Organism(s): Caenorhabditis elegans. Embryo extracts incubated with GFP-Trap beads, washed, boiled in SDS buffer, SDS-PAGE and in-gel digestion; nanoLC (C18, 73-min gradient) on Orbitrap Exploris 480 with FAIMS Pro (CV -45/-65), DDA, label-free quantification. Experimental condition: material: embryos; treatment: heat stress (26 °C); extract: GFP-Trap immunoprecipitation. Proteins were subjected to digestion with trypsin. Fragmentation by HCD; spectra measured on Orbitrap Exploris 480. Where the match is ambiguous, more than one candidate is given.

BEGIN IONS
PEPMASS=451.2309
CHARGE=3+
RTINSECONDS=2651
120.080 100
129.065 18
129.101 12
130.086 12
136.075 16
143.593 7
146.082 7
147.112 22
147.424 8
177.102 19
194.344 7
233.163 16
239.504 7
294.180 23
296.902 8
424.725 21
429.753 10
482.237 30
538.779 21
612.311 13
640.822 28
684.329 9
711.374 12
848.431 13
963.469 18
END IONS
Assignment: AGFIDHNFGVFK, probability 0.99
Modified residues: none; Formula: C65H90N16O16; Monoisotopic mass: 1350.6721 Da; Error: -0.9 ppm; Matched intensity: 75%; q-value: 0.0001; Measured neutral mass: 1350.671 Da; Order not fixed by the main ion series: N7-V10
Peak labels: 120.08 [imm. F], 129.07 [b2], 129.10 [y1-18], 130.09 [y1-17], 147.11 [y1], 294.18 [y2], 424.73 [y7(2+)], 482.24 [y8(2+)], 538.78 [y9(2+)], 612.31 [y10(2+)], 640.82 [y11(2+)], 711.37 [y6], 848.43 [y7], 963.47 [y8]